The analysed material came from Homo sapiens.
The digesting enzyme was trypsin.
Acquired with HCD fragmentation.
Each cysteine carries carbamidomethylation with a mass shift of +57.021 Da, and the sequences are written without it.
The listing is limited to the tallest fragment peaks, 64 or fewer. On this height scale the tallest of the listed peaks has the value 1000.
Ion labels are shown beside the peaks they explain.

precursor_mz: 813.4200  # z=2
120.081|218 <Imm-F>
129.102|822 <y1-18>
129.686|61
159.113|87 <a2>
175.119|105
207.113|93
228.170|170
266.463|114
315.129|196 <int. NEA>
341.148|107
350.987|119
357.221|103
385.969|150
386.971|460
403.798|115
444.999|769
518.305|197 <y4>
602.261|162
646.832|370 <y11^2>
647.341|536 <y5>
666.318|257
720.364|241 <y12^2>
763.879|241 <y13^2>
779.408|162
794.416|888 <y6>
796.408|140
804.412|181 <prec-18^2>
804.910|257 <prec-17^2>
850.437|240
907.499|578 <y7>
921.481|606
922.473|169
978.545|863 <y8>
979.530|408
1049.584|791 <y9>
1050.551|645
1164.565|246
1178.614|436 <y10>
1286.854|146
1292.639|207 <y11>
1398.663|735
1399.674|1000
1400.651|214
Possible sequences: {"VSFNEAALFEQSRK": "99%"}
Modified residues: none
Formula: C72H112N20O23
Precursor mass error: +2.8 ppm
Explained intensity: 49%
Protein match: Voltage-dependent calcium channel beta subunit-associated regulatory protein (CBARP, Q8N350)
Residues: 132-145
Taxon: Homo sapiens
Neutral mass: 1624.825 Da
Residues whose order the peaks leave open: Q11-K14